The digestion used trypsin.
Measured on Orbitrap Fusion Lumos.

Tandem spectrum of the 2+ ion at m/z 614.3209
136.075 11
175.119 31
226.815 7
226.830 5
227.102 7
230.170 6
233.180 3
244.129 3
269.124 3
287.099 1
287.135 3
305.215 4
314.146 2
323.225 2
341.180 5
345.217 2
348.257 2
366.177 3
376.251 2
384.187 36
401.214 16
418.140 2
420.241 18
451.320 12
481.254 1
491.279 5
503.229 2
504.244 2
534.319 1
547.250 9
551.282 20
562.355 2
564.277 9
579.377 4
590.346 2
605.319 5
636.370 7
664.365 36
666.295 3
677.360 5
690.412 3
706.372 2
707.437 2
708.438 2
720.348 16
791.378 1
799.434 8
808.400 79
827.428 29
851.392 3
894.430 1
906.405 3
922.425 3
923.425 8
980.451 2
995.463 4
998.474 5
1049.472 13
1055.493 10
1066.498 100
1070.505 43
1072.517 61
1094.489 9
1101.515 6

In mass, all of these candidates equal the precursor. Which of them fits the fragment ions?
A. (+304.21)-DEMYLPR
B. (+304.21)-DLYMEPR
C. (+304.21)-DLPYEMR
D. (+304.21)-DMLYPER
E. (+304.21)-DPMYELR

The answer is D. Matching the b and y ions to the spectrum gives 3 for A, 5 for B, 3 for C, 9 for D and 3 for E.

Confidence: near certain
Assignments:
* 136.075 = Y immonium
* 175.119 = y(1)
* 227.102 = internal-PE
* 287.135 = y(2)-NH3
* 305.215 = whole tag
* 384.187 = y(3)-NH3
* 401.214 = y(3)
* 420.241 = b(1)
* 547.250 = y(4)-NH3
* 551.282 = b(2)
* 564.277 = y(4)
* 605.319 = p-H2O++
* 636.370 = a(3)
* 664.365 = b(3)
* 677.360 = y(5)
* 791.378 = y(6)-NH3
* 799.434 = a(4)
* 808.400 = y(6)
* 827.428 = b(4)
Probable co-eluting peptide: (+304.21)-ADNDMAPLQQK(+304.21) (3+), giving y(1) 451.320, b(2) 491.279, y(2) 579.377, y(3) 707.437, b(4) 720.348, b(5) 851.392, b(6) 922.425